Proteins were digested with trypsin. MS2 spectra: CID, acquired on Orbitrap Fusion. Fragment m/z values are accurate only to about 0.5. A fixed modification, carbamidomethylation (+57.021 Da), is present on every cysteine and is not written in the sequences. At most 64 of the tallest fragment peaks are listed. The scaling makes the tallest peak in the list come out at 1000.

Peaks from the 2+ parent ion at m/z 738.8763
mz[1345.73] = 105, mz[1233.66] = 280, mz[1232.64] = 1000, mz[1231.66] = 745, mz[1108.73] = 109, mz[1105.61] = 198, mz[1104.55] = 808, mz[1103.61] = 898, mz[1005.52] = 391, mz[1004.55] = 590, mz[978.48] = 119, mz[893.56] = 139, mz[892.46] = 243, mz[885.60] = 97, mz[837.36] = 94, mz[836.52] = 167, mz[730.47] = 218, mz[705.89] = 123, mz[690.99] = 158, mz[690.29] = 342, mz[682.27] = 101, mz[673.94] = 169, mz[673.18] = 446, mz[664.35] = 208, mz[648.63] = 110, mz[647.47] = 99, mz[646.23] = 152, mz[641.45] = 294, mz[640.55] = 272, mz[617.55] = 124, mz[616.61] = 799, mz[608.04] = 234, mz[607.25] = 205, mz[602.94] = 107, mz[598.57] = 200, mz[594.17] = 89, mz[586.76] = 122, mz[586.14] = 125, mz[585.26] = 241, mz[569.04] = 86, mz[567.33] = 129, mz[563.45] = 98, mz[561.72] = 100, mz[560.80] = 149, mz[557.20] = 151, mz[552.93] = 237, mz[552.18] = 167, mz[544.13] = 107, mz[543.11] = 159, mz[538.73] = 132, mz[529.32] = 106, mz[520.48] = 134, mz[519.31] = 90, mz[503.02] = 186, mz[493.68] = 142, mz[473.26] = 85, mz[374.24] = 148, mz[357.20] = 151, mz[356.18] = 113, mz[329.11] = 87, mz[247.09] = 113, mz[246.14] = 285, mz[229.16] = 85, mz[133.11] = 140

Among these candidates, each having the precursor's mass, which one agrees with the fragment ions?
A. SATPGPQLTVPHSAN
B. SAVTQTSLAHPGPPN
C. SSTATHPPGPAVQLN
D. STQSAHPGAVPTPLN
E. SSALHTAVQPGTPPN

Option C: SSTATHPPGPAVQLN. Ion matches (b and y): 5 for A, 2 for B, 17 for C, 8 for D and 5 for E.

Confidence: very strong
Fragment matches: 1103.61 = b(12); 616.61 = b(13)++; 1231.66 = b(13); 1004.55 = b(11); 673.18 = b(14)++; 1005.52 = b(11) isotope; 641.45 = y(6); 246.14 = y(2); 892.46 = y(9); 585.26 = b(6); 664.35 = b(7)-H2O; 836.52 = b(9); 357.20 = y(3)-NH3; 374.24 = y(3); 133.11 = y(1); 893.56 = y(9) isotope; 567.33 = b(6)-H2O; 356.18 = y(3)-H2O; 682.27 = b(7); 837.36 = b(9) isotope; 329.11 = b(4)-H2O; 229.16 = y(2)-NH3; 473.26 = y(4)